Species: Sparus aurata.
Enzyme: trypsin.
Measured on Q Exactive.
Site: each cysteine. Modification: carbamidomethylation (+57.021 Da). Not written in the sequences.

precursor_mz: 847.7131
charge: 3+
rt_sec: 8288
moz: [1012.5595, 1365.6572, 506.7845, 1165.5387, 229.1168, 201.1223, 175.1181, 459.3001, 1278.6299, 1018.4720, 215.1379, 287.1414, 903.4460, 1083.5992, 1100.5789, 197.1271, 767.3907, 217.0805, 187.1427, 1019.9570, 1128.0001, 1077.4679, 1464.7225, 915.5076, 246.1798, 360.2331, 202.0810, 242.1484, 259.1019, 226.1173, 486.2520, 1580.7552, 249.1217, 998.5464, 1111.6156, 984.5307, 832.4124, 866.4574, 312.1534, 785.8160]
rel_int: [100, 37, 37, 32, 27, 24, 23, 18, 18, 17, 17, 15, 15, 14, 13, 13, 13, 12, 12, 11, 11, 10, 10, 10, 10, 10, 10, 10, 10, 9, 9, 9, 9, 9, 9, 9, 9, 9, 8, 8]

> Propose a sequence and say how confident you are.
1. [+42.0106]-MITDTNDEDVSLFDAEEDVGKR: 0.99

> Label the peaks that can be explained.
mz,ion
175.1181,y1
287.1414,b2
360.2331,y3
459.3001,y4
832.4124,y7
903.4460,y8
1018.4720,y9
1019.9570,y18++
1077.4679,y19++
1128.0001,y20++
1165.5387,y10
1278.6299,y11
1365.6572,y12
1464.7225,y13

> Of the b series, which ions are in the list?
b2.